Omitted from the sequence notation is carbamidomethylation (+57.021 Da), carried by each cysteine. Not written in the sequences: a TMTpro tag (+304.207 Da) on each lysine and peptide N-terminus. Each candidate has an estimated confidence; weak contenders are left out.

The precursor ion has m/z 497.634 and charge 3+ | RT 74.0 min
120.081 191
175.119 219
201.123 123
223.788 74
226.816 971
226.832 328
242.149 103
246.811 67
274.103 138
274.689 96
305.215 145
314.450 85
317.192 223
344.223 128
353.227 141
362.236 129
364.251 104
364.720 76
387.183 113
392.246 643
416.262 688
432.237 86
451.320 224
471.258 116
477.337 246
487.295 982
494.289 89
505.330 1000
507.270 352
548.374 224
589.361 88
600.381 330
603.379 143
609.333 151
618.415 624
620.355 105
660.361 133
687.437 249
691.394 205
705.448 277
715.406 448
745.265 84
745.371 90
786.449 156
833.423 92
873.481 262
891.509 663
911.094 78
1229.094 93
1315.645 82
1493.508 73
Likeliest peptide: SILSADLAVAAR (very high)
Modified residues: only the fixed ones; Formula: C59[13C]7H116N16[15N]2O20; Matched intensity: 61%; Neutral mass: 1489.880 Da; Order not fixed by the main ion series: none
Marked peaks: 505.330: b2; 487.295: y5; 416.262: y4; 891.509: b6; 392.246: b1; 618.415: b3; 715.406: y7; 600.381: y6; 705.448: b4; 873.481: y9; 687.437: b4-H2O; 477.337: a2; 317.192: y3; 175.119: y1; 786.449: y8; 305.215: whole tag; 274.103: internal-SAD; 201.123: internal-LS; 364.251: a1; 242.149: internal-AVA

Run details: In terms of species, the sample is from Bdellovibrio bacteriovorus HD100. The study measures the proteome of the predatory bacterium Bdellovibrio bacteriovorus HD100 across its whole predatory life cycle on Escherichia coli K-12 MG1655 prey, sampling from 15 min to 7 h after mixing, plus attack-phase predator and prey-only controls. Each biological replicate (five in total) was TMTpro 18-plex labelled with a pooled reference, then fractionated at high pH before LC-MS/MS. Sample details: strain: HD100 and K-12 MG1655; material: cell pellet; genotype: wild type; medium: Ca/HEPES buffer. Protease used: trypsin. Run on Orbitrap Fusion Lumos.